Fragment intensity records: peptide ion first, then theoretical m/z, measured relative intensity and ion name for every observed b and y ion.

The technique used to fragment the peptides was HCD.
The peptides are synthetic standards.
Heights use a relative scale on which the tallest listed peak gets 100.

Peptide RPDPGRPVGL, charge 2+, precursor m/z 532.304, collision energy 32
132.102 6 y1
189.123 3 y2
254.161 7 b2
340.185 4 b6 2+
369.188 73 b3
385.245 5 y4
454.253 2 y9 2+
466.757 1 b9 2+
695.420 100 y7
810.447 4 y8
907.500 7 y9

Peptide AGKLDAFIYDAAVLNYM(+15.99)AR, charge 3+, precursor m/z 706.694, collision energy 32
175.119 11 y1
246.156 6 y2
257.161 7 b3
370.245 6 b4
393.191 11 y3
408.734 8 b8 2+
485.272 12 b5
490.266 4 b9 2+
547.779 28 b10 2+
556.255 18 y4
583.298 9 b11 2+
670.298 77 y5
703.377 60 b7
783.382 100 y6
816.461 61 b8
882.450 40 y7
953.487 24 y8
979.525 6 b9
1024.524 9 y9
1094.552 21 b10
1139.551 10 y10
1165.589 16 b11
1236.626 28 b12
1302.615 6 y11
1335.694 8 b13

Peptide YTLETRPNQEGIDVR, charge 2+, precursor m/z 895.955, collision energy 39
175.119 30 y1
265.118 8 b2
274.187 100 y2
389.214 2 y3
507.245 2 b4
559.320 5 y5
642.836 2 y11 2+
688.362 1 y6
764.394 4 b6
816.421 1 y7
930.464 2 y8
975.489 1 b8
1027.517 10 y9
1232.591 2 b10
1289.612 2 b11
1517.723 10 b13

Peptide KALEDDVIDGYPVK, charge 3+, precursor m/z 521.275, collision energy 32
147.113 13 y1
200.139 2 b2
246.181 5 y2
313.223 5 b3
336.664 1 b6 2+
343.234 71 y3
396.219 3 y7 2+
442.266 6 b4
506.297 7 y4
557.293 12 b5
563.319 41 y5
672.320 80 b6
678.346 100 y6
771.388 75 b7
791.430 33 y7
884.472 2 b8
1056.521 1 b10

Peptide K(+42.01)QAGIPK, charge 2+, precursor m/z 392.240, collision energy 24
147.113 10 y1
244.166 100 y2
299.171 30 b2
357.250 2 y3
370.208 13 b3
414.271 8 y4
427.230 14 b4
485.308 47 y5
540.314 29 b5
613.367 14 y6
637.367 2 b6

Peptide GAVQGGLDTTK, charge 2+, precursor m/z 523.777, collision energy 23
129.066 3 b2
147.113 3 y1
228.134 60 b3
248.160 3 y2
349.208 4 y3
356.193 18 b4
410.214 41 y8 2+
413.214 6 b5
459.748 73 y9 2+
464.235 8 y4
470.236 1 b6
495.267 3 y10 2+
577.319 4 y5
583.320 2 b7
634.341 17 y6
691.362 100 y7
698.347 2 b8
799.394 1 b9
819.421 53 y8
900.442 1 b10
918.489 6 y9

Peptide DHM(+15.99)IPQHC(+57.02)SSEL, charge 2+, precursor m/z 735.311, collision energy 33
132.102 2 y1
253.093 100 b2
348.177 2 y3
400.129 83 b3
438.195 6 b7 2+
513.213 40 b4
518.210 11 b8 2+
561.726 6 b9 2+
595.239 5 y5
605.242 5 b10 2+
669.764 10 b11 2+
677.798 5 y11 2+
732.298 25 y6
738.324 7 b6
875.383 7 b7
957.409 55 y8
1035.413 2 b8
1070.494 10 y9
1217.529 6 y10

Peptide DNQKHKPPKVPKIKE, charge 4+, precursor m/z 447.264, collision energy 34
148.060 34 y1
230.077 16 b2
276.155 51 y2
307.697 87 y5 2+
312.148 3 b5 2+
345.890 17 y9 3+
357.231 5 y6 2+
358.136 8 b3
358.533 10 b9 3+
376.196 36 b6 2+
388.589 2 y10 3+
389.239 30 y3
391.556 29 b10 3+
421.279 3 y7 2+
423.907 4 b11 3+
424.722 5 b7 2+
434.275 6 y11 3+
469.805 32 y8 2+
473.249 5 b8 2+
476.973 5 y12 3+
486.231 2 b4
504.300 4 b13 3+
517.334 22 y4
518.332 93 y9 2+
519.659 4 y13 3+
537.296 34 b9 2+
546.998 6 b14 3+
557.674 4 y14 3+
582.379 6 y10 2+
586.830 15 b10 2+
614.387 100 y5
623.290 3 b5
650.909 2 y11 2+
713.456 10 y6
751.385 13 b6
755.946 3 b13 2+
841.551 3 y7
938.603 9 y8
1035.656 4 y9

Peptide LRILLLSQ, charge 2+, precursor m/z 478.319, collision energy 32
147.076 100 y1
234.108 78 y2
270.192 9 b2
496.361 27 b4
609.445 79 b5
722.529 72 b6
809.561 40 b7

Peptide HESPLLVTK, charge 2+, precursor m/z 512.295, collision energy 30
147.113 48 y1
248.160 100 y2
267.109 83 b2
339.184 11 b6 2+
347.229 26 y3
354.141 27 b3
388.719 4 b7 2+
439.243 9 b8 2+
451.194 3 b4
460.313 9 y4
564.278 42 b5
670.450 20 y6
677.362 85 b6
757.482 82 y7
776.430 52 b7
877.478 12 b8
886.524 55 y8